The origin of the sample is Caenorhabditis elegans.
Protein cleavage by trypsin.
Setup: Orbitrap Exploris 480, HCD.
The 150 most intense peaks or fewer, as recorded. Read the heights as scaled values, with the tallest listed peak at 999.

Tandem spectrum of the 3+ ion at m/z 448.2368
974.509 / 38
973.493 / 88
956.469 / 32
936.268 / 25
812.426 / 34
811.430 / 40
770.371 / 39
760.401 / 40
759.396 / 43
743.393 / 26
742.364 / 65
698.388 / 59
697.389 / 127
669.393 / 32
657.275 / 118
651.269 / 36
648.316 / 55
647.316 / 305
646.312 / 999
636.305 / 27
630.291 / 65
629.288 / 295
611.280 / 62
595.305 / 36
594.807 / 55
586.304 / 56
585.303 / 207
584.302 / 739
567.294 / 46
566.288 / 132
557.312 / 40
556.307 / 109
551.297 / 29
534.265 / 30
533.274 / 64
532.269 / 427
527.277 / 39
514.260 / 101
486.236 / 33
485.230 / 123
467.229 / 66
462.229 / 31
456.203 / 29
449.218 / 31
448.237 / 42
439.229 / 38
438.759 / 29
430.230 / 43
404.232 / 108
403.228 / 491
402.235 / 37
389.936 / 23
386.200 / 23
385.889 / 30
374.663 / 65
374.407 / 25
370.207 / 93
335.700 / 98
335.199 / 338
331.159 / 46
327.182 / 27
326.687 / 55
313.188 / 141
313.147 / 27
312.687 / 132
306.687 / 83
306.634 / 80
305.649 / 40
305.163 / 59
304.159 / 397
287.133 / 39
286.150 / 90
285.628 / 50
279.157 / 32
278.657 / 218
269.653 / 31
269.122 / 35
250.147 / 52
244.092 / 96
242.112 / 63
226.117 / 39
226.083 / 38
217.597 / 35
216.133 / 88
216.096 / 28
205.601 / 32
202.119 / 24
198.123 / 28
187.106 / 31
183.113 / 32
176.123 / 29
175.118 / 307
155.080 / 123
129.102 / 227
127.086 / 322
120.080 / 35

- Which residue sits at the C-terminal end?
  It is arginine (R).

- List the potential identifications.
  - GPSKDVINEVER [very strong]

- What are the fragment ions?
  127.086 a2, 155.080 b2, 175.118 y1, 176.123 y1 13C, 198.123 internal SK-18, 202.119 y3^2, 216.096 internal NE-28, 216.133 internal SK, 226.083 internal NE-18, 242.112 b3, 244.092 internal NE, 286.150 y2-18, 287.133 y2-17, 304.159 y2, 305.163 y2 13C, 313.147 internal SKD-18, 313.188 internal PSK, 331.159 internal SKD, 370.207 b4, 386.200 y3-17, 403.228 y3, 404.232 y3 13C, 430.230 internal SKDV, 448.237 precursor^3, 462.229 b9-17^2, 467.229 b5-18, 485.230 b5, 486.236 b5 13C, 514.260 y4-18, 527.277 internal PSKDV, 532.269 y4, 533.274 y4 13C, 551.297 y9^2, 556.307 a6, 557.312 a6 13C, 566.288 b6-18, 567.294 b6-18 13C, 584.302 b6, 585.303 b6 13C, 586.304 b6 13C2, 594.807 y10^2, 595.305 y10^2 13C, 629.288 y5-17, 630.291 y5-17 13C, 646.312 y5, 647.316 y5 13C, 648.316 y5 13C2, 669.393 a7, 697.389 b7, 698.388 b7 13C, 742.364 y6-17, 759.396 y6, 760.401 y6 13C, 811.430 b8, 812.426 b8 13C, 956.469 y8-17, 973.493 y8

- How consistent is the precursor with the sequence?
  Theoretical m/z = 448.2369, thus error = -0.2 ppm.

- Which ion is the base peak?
  m/z 646.312 represents y5, namely the last 5 residues (NEVER), charge 1+.